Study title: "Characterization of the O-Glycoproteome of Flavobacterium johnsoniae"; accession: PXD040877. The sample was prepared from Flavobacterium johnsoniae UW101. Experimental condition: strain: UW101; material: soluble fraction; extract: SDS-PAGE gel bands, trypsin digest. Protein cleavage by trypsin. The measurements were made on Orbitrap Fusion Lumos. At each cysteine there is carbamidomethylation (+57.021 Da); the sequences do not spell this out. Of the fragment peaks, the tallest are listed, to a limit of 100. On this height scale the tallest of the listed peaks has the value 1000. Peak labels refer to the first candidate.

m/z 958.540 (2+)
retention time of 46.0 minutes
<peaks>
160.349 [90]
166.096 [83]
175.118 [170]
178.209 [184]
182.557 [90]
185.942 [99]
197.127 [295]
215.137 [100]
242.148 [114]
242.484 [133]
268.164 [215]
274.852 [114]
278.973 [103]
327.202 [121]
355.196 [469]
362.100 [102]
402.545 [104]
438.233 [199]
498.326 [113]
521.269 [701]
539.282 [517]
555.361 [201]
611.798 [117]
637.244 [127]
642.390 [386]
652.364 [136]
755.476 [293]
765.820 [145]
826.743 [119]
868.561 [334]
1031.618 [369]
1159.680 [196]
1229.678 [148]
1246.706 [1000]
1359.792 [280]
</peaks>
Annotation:
y11 1246.706
b6-H2O 539.282
b4 355.196
y6 642.390
y9 1031.618
y8 868.561
b2 197.127
y7 755.476
y12 1359.792
b3 268.164
y5 555.361
b5-H2O 438.233
y10 1159.680
y1 175.118
y11-NH3 1229.678
b7-H2O 652.364
a4 327.202
int. TI 215.137
Sequence: [Delta:H(2)C(2)]-LGASTTISQYIISPVLAR
Probability correct: 0.90
Calculated mass: 1915.0779 Da
Matched intensity: 68%
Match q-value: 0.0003
Species: Flavobacterium johnsoniae
Observed mass: 1915.065 Da
Order taken from the database: L1-G2, P14-A17